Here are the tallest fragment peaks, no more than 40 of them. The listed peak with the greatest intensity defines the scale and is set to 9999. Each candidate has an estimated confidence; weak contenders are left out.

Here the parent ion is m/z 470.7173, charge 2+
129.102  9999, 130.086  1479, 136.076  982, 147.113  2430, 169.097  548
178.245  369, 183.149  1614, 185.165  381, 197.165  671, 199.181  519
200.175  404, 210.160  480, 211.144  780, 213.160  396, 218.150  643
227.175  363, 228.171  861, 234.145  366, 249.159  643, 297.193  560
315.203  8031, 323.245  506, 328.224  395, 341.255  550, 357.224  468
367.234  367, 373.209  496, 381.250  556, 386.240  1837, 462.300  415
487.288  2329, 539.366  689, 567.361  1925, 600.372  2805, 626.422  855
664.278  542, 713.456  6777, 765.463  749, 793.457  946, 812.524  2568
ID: YLEGEDSK
Chance of being right: 50%
Measured neutral mass: 939.420 Da
Fragment assignments: y1-H2O+ at 129.102; y1+ at 147.113; y1-NH3+ at 130.086; Imm-Y at 136.076; a2+ at 249.159; y6+ at 664.278; y2+ at 234.145

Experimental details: The sample was prepared from Moorella thermoacetica ATCC 39073. Sample conditions: strain: ATCC 39073. Proteins were cut into peptides with trypsin. Precursors were fragmented using HCD; instrument: Orbitrap Fusion Lumos.